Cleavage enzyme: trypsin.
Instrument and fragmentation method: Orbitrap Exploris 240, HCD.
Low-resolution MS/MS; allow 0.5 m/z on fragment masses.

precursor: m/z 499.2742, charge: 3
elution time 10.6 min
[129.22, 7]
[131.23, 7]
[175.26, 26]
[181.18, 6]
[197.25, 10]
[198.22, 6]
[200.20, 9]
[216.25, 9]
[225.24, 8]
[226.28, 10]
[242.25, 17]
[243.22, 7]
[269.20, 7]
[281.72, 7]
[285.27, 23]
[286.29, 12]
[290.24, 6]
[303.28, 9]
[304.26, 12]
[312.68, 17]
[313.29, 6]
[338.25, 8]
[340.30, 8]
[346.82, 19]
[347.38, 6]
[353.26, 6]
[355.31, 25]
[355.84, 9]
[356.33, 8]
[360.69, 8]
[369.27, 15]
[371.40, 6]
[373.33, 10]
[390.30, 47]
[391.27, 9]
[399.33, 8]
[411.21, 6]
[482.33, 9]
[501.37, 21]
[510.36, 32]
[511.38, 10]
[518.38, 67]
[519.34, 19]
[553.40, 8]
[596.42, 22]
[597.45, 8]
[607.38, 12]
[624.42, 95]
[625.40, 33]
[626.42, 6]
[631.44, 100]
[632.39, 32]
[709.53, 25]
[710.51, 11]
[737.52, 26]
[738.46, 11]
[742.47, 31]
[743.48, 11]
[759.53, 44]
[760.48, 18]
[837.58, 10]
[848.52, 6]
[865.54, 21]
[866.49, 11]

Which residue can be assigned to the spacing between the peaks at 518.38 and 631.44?
The residue mass of leucine or isoleucine (L/I) is 113.08, which matches the gap of 113.06.

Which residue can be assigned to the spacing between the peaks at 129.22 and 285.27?
The distance between the peaks is 156.05, which fits the residue mass of arginine (R), 156.10.

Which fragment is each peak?
| m/z | ion |
|---|---|
| 175.26 | y1+ +R |
| 303.28 | y2+ +Q |
| 390.30 | y3+ +S |
| 518.38 | y4+ +Q |
| 631.44 | y5+ +L |
| 759.53 | y6+ +Q |
| 129.22 | b2+ +AG |
| 285.27 | b3+ +R |
| 510.36 | b5+ +PQ |
| 624.42 | b6+ +N |
| 312.68 | b6++ |
| 737.52 | b7+ +L |
| 369.27 | b7++ |
| 865.54 | b8+ +Q |
| 501.37 | y4-NH3+ |
| 371.40 | y6-H2O++ |
| 848.52 | b8-NH3+ |
| 482.33 | a5+ |
| 391.27 | y3+ M+1 |
| 511.38 | b5+ M+1 |
| 519.34 | y4+ M+1 |
| 625.40 | b6+ M+1 |
| 632.39 | y5+ M+1 |
| 738.46 | b7+ M+1 |
| 760.48 | y6+ M+1 |
| 866.49 | b8+ M+1 |

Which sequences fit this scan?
{"AGRPQNLQLQSQR": "99%"}

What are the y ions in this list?
y1, y2, y3, y4, y5 and y6.

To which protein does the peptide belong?
Hexamerin 110 (Hex110, A0A7M6UMR7), residues 324 to 336.